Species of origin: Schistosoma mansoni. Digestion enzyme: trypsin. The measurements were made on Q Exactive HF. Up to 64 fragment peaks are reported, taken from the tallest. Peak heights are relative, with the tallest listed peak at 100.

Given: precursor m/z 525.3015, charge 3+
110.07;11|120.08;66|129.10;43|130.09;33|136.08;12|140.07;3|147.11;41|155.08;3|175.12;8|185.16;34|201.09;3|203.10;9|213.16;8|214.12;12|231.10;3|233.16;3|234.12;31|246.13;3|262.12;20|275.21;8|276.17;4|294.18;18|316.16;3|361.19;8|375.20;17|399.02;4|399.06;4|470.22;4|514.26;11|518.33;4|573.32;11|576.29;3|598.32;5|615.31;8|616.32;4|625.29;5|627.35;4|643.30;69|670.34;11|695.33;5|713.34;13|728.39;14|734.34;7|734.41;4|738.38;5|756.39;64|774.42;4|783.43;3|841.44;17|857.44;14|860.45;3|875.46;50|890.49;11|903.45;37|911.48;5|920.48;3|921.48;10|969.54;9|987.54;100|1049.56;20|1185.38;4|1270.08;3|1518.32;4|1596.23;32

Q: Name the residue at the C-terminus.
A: Lysine [K].

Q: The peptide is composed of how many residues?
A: Length: 14 residues.

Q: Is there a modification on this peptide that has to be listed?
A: No, nothing to report.

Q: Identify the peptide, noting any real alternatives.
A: IVNFIPGVTDKDKK (near certain, 99%)

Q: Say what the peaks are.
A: 120.08 [Imm-F], 129.10 [y1-H2O], 130.09 [y1-NH3], 147.11 [y1], 185.16 [a2], 213.16 [b2], 275.21 [y2], 361.19 [internal VNF], 375.20 [internal NFI], 470.22 [internal PGVTD], 518.33 [y4], 598.32 [internal PGVTDK], 616.32 [y5-NH3], 734.41 [y6], 890.49 [y8], 969.54 [y9-H2O], 987.54 [y9]
Probably mixed in: ELRDELFK, charge 2, m/z 525.28; its peaks: 294.18 [y2], 514.26 [b4], 643.30 [b5], 756.39 [b6], 903.45 [b7]